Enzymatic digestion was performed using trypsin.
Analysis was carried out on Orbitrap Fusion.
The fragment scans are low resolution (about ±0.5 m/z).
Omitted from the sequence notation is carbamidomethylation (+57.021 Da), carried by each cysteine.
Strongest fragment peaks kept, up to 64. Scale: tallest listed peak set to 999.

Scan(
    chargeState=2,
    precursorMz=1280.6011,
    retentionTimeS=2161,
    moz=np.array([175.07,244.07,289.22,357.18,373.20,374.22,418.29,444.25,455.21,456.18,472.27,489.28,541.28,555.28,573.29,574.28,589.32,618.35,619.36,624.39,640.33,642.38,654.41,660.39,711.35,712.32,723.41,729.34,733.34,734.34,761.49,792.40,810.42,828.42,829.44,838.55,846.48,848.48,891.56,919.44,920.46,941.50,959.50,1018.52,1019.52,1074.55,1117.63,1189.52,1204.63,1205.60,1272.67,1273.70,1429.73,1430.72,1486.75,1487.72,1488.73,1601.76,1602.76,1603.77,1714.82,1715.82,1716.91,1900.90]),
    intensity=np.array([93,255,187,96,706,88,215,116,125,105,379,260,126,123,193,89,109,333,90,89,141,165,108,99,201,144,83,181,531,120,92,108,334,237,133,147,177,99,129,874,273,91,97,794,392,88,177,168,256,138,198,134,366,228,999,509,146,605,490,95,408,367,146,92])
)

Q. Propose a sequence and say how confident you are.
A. DQEVTSSVIDGPQSVVWDEAENR [almost certain, 99%]

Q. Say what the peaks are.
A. 175.07 = y(1), 289.22 = y(2), 418.29 = y(3), 489.28 = y(4), 618.35 = y(5), 733.34 = y(6), 919.44 = y(7), 1018.52 = y(8), 1117.63 = y(9), 1204.63 = y(10), 1429.73 = y(12), 1486.75 = y(13), 1601.76 = y(14), 1714.82 = y(15), 1900.90 = y(17), 244.07 = b(2), 373.20 = b(3), 472.27 = b(4), 573.29 = b(5), 660.39 = b(6), 846.48 = b(8), 959.50 = b(9), 1074.55 = b(10), 792.40 = y(14)-H2O^2, 455.21 = b(4)-NH3, 555.28 = b(5)-H2O, 642.38 = b(6)-H2O, 729.34 = b(7)-H2O, 828.42 = b(8)-H2O, 941.50 = b(9)-H2O, 444.25 = a(4), 374.22 = b(3) 13C, 574.28 = b(5) 13C, 619.36 = y(5) 13C, 734.34 = y(6) 13C, 920.46 = y(7) 13C, 1019.52 = y(8) 13C, 1205.60 = y(10) 13C, 1430.72 = y(12) 13C, 1487.72 = y(13) 13C, 1602.76 = y(14) 13C, 1715.82 = y(15) 13C

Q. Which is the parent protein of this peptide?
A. Ornithine carbamoyltransferase (Nmar_0397, A9A594), residues 268 to 290.

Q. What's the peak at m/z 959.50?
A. You are looking at b(9) at m/z 959.50, which corresponds to the first 9 residues (DQEVTSSVI), charge 1+.

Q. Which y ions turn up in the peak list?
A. y1, y2, y3, y4, y5, y6, y7, y8, y9, y10, y12, y13, y14, y15 and y17.

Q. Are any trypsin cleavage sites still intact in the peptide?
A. Missed sites: 0.